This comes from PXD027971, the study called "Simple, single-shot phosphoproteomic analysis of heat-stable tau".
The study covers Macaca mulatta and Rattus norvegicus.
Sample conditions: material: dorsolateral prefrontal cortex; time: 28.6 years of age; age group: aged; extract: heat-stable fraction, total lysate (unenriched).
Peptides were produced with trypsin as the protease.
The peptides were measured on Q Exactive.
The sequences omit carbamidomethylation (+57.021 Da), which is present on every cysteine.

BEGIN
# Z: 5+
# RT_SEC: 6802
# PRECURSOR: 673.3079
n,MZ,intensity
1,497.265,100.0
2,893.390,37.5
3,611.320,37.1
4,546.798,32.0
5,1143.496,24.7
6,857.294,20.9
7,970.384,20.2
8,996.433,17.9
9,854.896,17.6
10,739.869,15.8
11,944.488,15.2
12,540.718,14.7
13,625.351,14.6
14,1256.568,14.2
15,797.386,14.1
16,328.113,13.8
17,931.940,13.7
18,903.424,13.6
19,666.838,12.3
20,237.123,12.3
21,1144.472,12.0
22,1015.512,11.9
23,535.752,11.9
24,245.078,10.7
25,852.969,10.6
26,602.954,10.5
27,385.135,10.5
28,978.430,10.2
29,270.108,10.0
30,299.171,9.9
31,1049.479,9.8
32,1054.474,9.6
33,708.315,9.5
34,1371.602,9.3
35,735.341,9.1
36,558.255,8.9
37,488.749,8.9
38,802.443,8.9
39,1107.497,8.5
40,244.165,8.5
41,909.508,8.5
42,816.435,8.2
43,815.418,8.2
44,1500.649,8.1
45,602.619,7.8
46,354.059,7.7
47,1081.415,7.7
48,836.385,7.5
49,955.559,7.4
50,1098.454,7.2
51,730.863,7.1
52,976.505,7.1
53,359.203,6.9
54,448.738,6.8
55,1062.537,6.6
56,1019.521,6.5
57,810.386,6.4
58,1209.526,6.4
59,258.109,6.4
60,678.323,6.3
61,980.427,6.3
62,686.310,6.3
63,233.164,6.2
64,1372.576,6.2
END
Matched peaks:
mz,ion
448.738,y7^2+
497.265,y8^2+ +P
546.798,y9^2+ +V
611.320,y10^2+ +E
739.869,y12^2+ +EQ
797.386,y13^2+ +D
854.896,y14^2+ +D
903.424,y15^2+ +P
602.619,y15^3+
931.940,y16^2+ +G
996.433,b8
1143.496,b9 +F
1256.568,b10 +L
1371.602,b11 +D
686.310,b11^2+
1500.649,b12 +E
359.203,y3-18
976.505,y8-17
488.749,y8-17^2+
666.838,y11-17^2+
730.863,y12-18^2+
237.123,a2
245.078,internal DE
258.109,internal EQ
270.108,internal GPD
328.113,internal PDD
385.135,internal GPDD
602.954,y15^3+ isotope
Proposed peptides:
1) YTEERESTFLDEGPDDEQEVPPREHTTR (0.90)
PTMs: none
Calculated mass: 3361.4971 Da
Share of listed intensity explained: 55%
Bond coverage: 13 of 27
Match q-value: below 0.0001
Neutral mass: 3361.503 Da
Order not shown by the fragments: Y1-T8, E17-Q18, P22-R28